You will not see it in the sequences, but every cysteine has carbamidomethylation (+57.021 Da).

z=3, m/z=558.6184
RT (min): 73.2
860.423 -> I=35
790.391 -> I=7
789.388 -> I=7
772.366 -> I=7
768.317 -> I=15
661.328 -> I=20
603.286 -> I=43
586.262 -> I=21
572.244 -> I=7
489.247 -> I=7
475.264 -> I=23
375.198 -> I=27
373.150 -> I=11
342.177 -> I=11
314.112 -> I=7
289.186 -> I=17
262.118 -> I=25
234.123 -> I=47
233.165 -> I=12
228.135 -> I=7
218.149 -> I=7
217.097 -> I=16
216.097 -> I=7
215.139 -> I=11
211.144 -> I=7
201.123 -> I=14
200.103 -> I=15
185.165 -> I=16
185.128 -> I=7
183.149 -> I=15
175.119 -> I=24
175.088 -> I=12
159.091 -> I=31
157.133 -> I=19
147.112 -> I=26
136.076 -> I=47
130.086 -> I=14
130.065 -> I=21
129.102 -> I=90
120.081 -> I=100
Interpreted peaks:
F immonium 120.081
y1-H2O+ 129.102
a2+ 234.123
b5+ 603.286
y8+ 860.423
W immonium 159.091
b3+ 375.198
y1+ 147.112
b2+ 262.118
y4+ 475.264
b5-NH3+ 586.262
y6+ 661.328
int. LA-CO 157.133
y3+ 289.186
int. PL-CO 183.149
int. AQ 200.103
y1-NH3+ 130.086
y2-NH3+ 201.123
int. INN 342.177
int. ADW 373.150
b4+ 489.247
int. LA 185.128
y2+ 218.149
y7-NH3+ 772.366
y7+ M+1 790.391
int. IN 228.135
int. PL 211.144
y7+ 789.388
Candidate sequences: {"NFINNPLAQADWAAK at M+1": "very likely"}
Modified residues: none | Theoretical neutral mass: 1671.8369 Da | Matched intensity: 77% | Taxon: Homo sapiens | Observed mass: 1672.833 Da (M+1 peak)

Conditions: The analysed material came from Homo sapiens. Sample conditions: clinical group: rheumatoid arthritis; material: CD8+ T cells; method: LC-MS/MS Q Exactive. The enzyme used for digestion was trypsin. Fragmentation method: HCD.